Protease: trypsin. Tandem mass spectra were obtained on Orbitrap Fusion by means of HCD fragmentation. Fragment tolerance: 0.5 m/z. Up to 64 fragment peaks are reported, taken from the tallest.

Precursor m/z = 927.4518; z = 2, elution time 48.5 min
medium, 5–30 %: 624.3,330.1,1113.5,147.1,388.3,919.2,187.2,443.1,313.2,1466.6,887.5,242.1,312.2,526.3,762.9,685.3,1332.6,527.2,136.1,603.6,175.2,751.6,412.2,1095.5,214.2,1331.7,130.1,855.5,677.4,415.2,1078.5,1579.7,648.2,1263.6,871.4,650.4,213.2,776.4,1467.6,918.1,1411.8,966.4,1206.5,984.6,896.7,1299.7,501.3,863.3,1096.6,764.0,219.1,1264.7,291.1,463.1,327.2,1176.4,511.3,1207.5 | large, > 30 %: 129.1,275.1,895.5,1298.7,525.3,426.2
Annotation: [(147.1, "y1"), (275.1, "y2"), (388.3, "y3"), (501.3, "y4"), (1078.5, "y9"), (1263.6, "y11"), (219.1, "b2"), (463.1, "b4"), (648.2, "b6"), (776.4, "b7"), (863.3, "b8"), (677.4, "b12^2"), (1466.6, "b13"), (1579.7, "b14"), (129.1, "y1-18"), (1206.5, "b11 or y10"), (1264.7, "y11 iso1"), (1467.6, "b13 iso1")]
Candidates, best first: {"AM(ox)DEQGKSLDDFLIKQ": 0.99}
PTMs: oxidation on M2; Theoretical neutral mass: 1852.8877 Da; Precursor mass error: +0.7 ppm; Intensity explained: 32%; Backbone bonds with an ion: 10 of 15; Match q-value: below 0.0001; Measured neutral mass: 1852.889 Da; Order not fixed by the main ion series: A1-M2, D3-E4, L9-F12